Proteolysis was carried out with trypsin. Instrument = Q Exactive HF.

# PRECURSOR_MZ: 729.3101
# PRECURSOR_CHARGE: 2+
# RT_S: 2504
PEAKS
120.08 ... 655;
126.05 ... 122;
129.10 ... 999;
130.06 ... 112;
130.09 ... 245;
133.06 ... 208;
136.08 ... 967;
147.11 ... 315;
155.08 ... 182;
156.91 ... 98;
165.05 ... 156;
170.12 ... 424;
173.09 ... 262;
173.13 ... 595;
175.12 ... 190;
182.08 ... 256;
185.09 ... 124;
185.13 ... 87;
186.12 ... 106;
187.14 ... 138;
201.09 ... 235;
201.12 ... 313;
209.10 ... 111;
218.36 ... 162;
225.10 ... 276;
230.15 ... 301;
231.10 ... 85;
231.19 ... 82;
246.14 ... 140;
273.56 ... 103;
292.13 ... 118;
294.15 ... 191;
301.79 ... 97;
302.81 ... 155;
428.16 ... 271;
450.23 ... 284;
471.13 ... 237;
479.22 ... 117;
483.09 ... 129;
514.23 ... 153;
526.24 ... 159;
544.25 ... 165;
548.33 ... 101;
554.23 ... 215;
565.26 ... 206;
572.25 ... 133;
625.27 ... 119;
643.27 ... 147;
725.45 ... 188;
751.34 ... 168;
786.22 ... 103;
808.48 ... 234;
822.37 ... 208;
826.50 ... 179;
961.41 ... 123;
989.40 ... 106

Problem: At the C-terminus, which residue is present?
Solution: K, that is, lysine.

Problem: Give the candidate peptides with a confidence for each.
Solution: EAFSHAWDGYM[+15.9949]K (confidence 99%)

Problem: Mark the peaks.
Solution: immonium F at 120.08 | y_1-H2O at 129.10 | y_1-NH3 at 130.09 | immonium Y at 136.08 | y_1 at 147.11 | a_2 at 173.09 | b_2 at 201.09 | y_2-CH4SO at 230.15 | y_2 at 294.15 | y_4-CH4SO at 450.23 | y_4 at 514.23 | a_5 at 544.25 | b_5-H2O at 554.23 | b_5 at 572.25 | b_6-H2O at 625.27 | b_6 at 643.27 | y_6-CH4SO at 751.34 | y_7-CH4SO at 822.37

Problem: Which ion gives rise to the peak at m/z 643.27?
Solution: The m/z 643.27 peak is b_6, meaning the first 6 residues (EAFSHA), charge 1+.

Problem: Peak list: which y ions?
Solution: y1, y2 and y4.

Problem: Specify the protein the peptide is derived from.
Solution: Probable mannosyl-oligosaccharide alpha-1,2-mannosidase 1B (mns1B, Q4WRZ5, Aspergillus fumigatus), residues 38 to 49; the same sequence is also encoded elsewhere (other genes: 5).

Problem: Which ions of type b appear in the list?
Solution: b2, b5 and b6.